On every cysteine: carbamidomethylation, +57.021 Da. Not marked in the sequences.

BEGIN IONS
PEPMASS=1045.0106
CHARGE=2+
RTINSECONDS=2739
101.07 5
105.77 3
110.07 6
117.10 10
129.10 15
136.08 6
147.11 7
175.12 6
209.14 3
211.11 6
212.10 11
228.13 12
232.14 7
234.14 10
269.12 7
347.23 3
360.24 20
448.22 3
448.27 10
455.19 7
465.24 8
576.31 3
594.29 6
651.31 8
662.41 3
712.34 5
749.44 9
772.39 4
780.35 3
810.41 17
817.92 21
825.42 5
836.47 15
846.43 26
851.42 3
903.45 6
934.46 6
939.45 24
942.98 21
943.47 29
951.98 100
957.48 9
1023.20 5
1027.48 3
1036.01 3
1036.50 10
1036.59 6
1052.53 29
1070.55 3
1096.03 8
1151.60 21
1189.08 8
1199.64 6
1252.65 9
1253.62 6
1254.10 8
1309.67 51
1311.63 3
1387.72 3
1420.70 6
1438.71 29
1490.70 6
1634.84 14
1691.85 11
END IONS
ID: ADPNGPVEGTVIESFTDKGR
Est. probability: 99%
Modified residues: none | Molecular formula: C89H141N25O33 | Theoretical neutral mass: 2088.0124 Da | Precursor error: -2.7 ppm | Bonds covered: 15 of 19 | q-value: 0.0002 | Taxon: Homo sapiens
Peak identities:
y1: 175.12
int. PN: 212.10
y2: 232.14
int. PNG: 269.12
y3: 360.24
b5: 455.19
int. PNGPV: 465.24
y5: 576.31
int. PNGPVE: 594.29
b7: 651.31
b8: 780.35
y7: 810.41
y15^2+: 817.92
y16^2+: 846.43
y17^2+: 903.45
y8: 939.45
y18-H2O^2+: 942.98
y18-NH3^2+: 943.47
y18^2+: 951.98
parent-H2O^2+: 1036.01
parent-NH3^2+: 1036.50
y9: 1052.53
y10: 1151.60
y11: 1252.65
y12: 1309.67
y13-H2O: 1420.70
y13: 1438.71
y15: 1634.84
y16: 1691.85

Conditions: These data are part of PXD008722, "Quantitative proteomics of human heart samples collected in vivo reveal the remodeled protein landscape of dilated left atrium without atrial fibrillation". This one is from Homo sapiens. Sample conditions: material: right atrium biopsy; clinical group: mitral valve regurgitation; fraction: 4. Cleavage enzyme: trypsin. The measurements used Q Exactive as the mass spectrometer and HCD for fragmentation.